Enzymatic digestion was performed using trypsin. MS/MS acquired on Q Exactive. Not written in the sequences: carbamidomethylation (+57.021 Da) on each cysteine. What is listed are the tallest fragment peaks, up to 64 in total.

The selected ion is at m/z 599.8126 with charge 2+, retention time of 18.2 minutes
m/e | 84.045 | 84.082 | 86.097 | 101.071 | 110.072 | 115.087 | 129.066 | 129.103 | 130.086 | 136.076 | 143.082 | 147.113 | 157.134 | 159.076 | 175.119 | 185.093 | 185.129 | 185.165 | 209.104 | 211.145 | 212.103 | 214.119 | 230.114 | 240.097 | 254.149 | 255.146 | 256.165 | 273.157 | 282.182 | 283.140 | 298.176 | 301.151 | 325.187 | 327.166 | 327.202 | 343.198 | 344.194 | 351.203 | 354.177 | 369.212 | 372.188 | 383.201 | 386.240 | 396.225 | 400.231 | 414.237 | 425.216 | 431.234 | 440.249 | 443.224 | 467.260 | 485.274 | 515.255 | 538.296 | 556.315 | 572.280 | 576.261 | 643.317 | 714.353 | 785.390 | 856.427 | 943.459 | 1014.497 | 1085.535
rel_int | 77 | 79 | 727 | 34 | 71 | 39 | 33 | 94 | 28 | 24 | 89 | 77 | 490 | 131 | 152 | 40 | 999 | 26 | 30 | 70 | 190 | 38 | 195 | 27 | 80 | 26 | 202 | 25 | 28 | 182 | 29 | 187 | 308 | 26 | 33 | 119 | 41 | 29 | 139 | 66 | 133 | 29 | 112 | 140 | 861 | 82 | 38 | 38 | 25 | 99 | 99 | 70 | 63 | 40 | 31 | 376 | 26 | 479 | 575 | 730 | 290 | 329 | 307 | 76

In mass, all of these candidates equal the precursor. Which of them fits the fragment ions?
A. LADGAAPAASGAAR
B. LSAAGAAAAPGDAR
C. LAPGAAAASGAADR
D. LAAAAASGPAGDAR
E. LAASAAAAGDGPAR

Choice E, LAASAAAAGDGPAR. Ion matches (b and y): 4 for A, 5 for B, 5 for C, 9 for D and 16 for E.

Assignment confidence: 99%
Ion assignments:
ion	m/z
immonium L/I	86.10
internal-AG-CO	101.07
internal-AA-CO	115.09
internal-AG	129.07
internal-AA	143.08
a2	157.13
internal-AS	159.08
y1	175.12
b2	185.13
internal-AAS-H2O	212.10
internal-AAA	214.12
internal-AAS	230.11
b3	256.17
internal-AASA	301.15
b4-H2O	325.19
b4	343.20
y4-NH3	383.20
a5	386.24
b5-H2O	396.23
y4	400.23
b5	414.24
b6-H2O	467.26
b6	485.27
y5	515.26
b7-H2O	538.30
b7	556.32
y6	572.28
y7	643.32
y8	714.35
y9	785.39
y11	943.46
y12	1014.50
y13	1085.54